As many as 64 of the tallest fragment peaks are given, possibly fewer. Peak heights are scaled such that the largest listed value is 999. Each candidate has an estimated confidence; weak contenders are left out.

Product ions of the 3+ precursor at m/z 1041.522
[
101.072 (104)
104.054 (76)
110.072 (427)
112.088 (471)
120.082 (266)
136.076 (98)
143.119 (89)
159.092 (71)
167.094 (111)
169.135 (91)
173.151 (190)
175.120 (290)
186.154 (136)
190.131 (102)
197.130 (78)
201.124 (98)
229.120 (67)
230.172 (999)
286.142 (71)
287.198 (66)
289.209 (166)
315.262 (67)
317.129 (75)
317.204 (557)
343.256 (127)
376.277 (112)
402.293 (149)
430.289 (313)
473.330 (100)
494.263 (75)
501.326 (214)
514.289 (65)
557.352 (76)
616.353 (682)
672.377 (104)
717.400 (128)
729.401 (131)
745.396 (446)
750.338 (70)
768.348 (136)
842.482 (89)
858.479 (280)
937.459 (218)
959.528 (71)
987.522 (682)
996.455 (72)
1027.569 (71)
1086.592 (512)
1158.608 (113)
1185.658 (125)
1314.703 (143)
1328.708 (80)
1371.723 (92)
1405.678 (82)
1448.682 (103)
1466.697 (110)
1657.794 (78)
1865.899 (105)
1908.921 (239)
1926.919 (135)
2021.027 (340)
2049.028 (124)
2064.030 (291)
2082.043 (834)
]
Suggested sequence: (tmt)-LVDN(deam)GIQGMLGHFNSGTTIPASMVYNR
P(correct): 90%
PTMs: a TMT 6/10/11-plex tag on the N-terminus and deamidation on N4
Molecular formula: C133[13C]4H217N36[15N]O42S2
Intensity explained: 31%
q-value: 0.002
Source protein: ABC-type transporter, periplasmic component: HAAT family (H16_A3630, Q0K5N4)
Residues: 97-123
Organism: Cupriavidus necator
Order taken from the database: V2-D3, Q7-G8, L10-G11, F13-I19, P20-N26
Assigned peaks: 101.072 [immonium Q] | 104.054 [immonium M] | 110.072 [immonium H] | 112.088 [immonium R-NH3] | 120.082 [immonium F] | 136.076 [immonium Y] | 175.120 [y1] | 230.172 [intact tag] | 315.262 [a1] | 343.256 [b1] | 557.352 [b3] | 672.377 [b4] | 729.401 [b5] | 842.482 [b6] | 937.459 [y8] | 1027.569 [b8] | 1158.608 [b9] | 1328.708 [b11] | 1657.794 [y15]

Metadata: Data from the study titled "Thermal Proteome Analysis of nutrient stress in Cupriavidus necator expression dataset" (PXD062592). Sample source (organism): Cupriavidus necator H16. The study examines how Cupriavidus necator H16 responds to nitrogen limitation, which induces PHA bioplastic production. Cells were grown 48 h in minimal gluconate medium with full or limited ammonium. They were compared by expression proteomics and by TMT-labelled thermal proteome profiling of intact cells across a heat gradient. Sample conditions: strain: H16; material: cells. Proteolytic enzyme: trypsin. Acquisition instrument: Q Exactive. Peaks come from MaxQuant's processed lists, in which most multiply charged fragments are given as 1+.